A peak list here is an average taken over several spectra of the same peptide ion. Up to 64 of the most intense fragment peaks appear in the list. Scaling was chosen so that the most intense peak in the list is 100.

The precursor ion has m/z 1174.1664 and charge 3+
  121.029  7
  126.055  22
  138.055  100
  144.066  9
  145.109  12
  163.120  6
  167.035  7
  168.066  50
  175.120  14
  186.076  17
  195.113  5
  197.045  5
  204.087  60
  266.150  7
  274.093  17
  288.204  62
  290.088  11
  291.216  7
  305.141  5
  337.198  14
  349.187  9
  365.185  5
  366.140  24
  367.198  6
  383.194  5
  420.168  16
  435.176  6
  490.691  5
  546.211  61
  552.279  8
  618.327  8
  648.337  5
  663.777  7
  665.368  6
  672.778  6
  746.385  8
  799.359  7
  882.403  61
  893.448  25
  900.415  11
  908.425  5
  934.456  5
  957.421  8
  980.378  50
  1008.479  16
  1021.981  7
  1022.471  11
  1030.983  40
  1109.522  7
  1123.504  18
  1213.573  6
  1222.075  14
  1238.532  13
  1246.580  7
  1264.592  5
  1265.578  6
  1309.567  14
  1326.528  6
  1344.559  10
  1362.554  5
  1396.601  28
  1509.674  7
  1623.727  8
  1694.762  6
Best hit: [+144.1021]-C[+57.0215]DGS[+79.9663]PRT[+79.9663]PPSTPPATANLSADDDFQNTDLR (80%); or [+144.1021]-C[+57.0215]DGS[+79.9663]PRTPPST[+79.9663]PPATANLSADDDFQNTDLR (15%)
Positional isomers that this scan does not fully resolve.
Protein's organism: Mus musculus
Labelled peaks under the best match:
  121.029  7 = unknown
  126.055  22 = unknown
  138.055  100 = unknown
  144.066  9 = unknown
  145.109  12 = intact tag
  163.120  6 = unknown
  167.035  7 = unknown
  168.066  50 = unknown
  175.120  14 = y1
  186.076  17 = unknown
  195.113  5 = int(PP)
  197.045  5 = unknown
  204.087  60 = unknown
  266.150  7 = int(PPA)
  274.093  17 = unknown
  288.204  62 = y2
  290.088  11 = unknown
  291.216  7 = unknown
  305.141  5 = b1
  337.198  14 = unknown
  349.187  9 = unknown
  365.185  5 = y6-NH3²⁺
  366.140  24 = unknown
  367.198  6 = int(TPPA)
  383.194  5 = int(PPST)
  420.168  16 = b2
  435.176  6 = int(PRT[+79.9663])
  490.691  5 = b7-H3PO4²⁺
  546.211  61 = b4-H3PO4
  552.279  8 = int(PPATAN)
  618.327  8 = y5
  648.337  5 = unknown
  663.777  7 = unknown
  665.368  6 = unknown
  672.778  6 = unknown
  746.385  8 = y6
  799.359  7 = b6-H3PO4
  882.403  61 = unknown
  893.448  25 = y7
  900.415  11 = unknown
  908.425  5 = unknown
  934.456  5 = unknown
  957.421  8 = b17-H3PO4²⁺
  980.378  50 = b7-H3PO4
  1008.479  16 = y8
  1021.981  7 = y19-H2O²⁺
  1022.471  11 = y19-NH3²⁺
  1030.983  40 = y19²⁺
  1109.522  7 = unknown
  1123.504  18 = y9
  1213.573  6 = y23-NH3²⁺
  1222.075  14 = y23²⁺
  1238.532  13 = y10
  1246.580  7 = unknown
  1264.592  5 = unknown
  1265.578  6 = unknown
  1309.567  14 = y11
  1326.528  6 = unknown
  1344.559  10 = unknown
  1362.554  5 = unknown
  1396.601  28 = y12
  1509.674  7 = y13
  1623.727  8 = y14
  1694.762  6 = y15

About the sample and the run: This one is from Mus musculus. How were the ions fragmented? By HCD.